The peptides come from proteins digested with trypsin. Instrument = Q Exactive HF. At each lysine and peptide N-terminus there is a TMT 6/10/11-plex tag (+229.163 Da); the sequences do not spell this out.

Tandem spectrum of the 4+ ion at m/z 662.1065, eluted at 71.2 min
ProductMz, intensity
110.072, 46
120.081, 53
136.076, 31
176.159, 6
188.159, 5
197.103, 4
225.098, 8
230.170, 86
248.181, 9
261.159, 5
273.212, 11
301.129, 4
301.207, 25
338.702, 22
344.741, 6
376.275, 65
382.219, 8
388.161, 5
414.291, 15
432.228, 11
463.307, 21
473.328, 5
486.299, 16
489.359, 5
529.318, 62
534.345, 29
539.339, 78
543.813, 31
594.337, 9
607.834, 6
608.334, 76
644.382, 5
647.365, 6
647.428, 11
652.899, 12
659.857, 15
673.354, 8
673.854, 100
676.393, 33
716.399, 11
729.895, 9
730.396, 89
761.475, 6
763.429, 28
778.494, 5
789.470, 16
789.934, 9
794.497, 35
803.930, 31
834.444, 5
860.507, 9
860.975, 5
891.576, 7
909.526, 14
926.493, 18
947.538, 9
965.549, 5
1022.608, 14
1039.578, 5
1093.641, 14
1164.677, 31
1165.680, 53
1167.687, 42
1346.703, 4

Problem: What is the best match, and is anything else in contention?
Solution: TKPADDEMLFIYSHYK, 99%

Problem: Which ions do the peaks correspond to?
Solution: 376.275 y1, 539.339 y2, 676.393 y3, 338.702 y3++, 763.429 y4, 382.219 y4++, 926.493 y5, 1039.578 y6, 344.741 b2++, 486.299 b5++, 543.813 b6++, 608.334 b7++, 1346.703 b8, 673.854 b8++, 730.396 b9++, 803.930 b10++, 197.103 internal SH-CO, 225.098 internal SH, 261.159 internal LF, 301.129 internal HY, 388.161 internal YSH, 110.072 H immonium, 120.081 F immonium, 136.076 Y immonium, 230.170 cleaved tag
Apparently also in the isolation window: ALDFIASK (2+, m/z 661.90): 414.291 b2, 463.307 y2, 529.318 b3, 534.345 y3, 647.428 y4, 789.470 b5, 794.497 y5, 860.507 b6, 909.526 y6, 947.538 b7, 1022.608 y7